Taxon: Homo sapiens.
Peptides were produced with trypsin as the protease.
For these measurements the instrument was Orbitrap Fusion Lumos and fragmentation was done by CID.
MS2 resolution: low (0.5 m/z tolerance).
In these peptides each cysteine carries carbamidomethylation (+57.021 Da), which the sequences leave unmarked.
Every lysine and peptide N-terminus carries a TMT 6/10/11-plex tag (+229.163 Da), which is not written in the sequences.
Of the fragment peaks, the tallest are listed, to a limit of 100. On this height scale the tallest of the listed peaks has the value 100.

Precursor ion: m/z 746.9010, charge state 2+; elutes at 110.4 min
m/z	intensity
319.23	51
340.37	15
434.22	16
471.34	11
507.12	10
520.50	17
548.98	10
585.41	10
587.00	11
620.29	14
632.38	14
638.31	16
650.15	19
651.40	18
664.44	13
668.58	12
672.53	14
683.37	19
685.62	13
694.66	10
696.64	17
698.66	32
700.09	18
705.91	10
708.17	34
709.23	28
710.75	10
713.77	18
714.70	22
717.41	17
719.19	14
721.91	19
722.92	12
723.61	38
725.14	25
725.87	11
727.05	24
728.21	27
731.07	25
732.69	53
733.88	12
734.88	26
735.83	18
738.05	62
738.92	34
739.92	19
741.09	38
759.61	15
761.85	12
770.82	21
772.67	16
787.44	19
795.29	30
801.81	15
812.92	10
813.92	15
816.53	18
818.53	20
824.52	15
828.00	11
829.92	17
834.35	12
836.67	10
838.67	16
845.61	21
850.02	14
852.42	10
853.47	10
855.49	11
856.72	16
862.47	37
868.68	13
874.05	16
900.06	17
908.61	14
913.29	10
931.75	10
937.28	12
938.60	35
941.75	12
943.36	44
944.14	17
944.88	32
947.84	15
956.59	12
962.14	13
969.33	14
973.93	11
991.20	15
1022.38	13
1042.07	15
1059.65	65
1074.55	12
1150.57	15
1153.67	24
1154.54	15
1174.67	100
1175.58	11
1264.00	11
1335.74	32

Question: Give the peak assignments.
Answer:
y3: 319.23
y4: 434.22
y7: 795.29
y8: 908.61
y9: 1022.38
y10: 1150.57
b2: 471.34
b3: 585.41
b4: 698.66
b5: 845.61
b7: 1059.65
b8: 1174.67
parent-H2O(2+): 738.05
b8 iso1: 1175.58

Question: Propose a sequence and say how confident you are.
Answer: LQNLFVDDSGR - 0.99